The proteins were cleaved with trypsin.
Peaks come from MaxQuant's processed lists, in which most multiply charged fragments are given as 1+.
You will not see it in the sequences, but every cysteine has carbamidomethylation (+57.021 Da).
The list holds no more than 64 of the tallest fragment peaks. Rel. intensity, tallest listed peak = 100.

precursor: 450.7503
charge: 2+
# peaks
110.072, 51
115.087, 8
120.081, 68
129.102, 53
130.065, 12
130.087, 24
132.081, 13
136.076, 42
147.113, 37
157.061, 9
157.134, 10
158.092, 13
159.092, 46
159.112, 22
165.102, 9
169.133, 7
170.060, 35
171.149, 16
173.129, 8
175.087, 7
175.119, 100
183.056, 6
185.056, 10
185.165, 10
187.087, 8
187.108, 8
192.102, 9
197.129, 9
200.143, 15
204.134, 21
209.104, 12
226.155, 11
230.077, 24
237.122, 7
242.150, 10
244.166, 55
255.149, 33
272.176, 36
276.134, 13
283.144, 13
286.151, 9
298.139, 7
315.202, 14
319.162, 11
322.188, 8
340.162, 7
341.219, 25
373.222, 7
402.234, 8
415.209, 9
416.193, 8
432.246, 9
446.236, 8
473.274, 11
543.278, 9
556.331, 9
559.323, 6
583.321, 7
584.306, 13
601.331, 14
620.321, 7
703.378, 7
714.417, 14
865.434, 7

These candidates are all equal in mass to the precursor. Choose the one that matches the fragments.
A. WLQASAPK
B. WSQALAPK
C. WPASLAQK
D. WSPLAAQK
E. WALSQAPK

A, sequence WLQASAPK. b and y ions matched to peaks: 7 for A, 4 for B, 2 for C, 2 for D and 5 for E.

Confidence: 0.99
Peaks accounted for: 244.166 (y2); 129.102 (y1-18); 159.092 (immonium W); 147.113 (y1); 272.176 (a2); 130.087 (y1-17); 601.331 (y6); 315.202 (y3); 714.417 (y7); 584.306 (y6-17); 226.155 (y2-18); 473.274 (y5); 402.234 (y4); 583.321 (y6-18)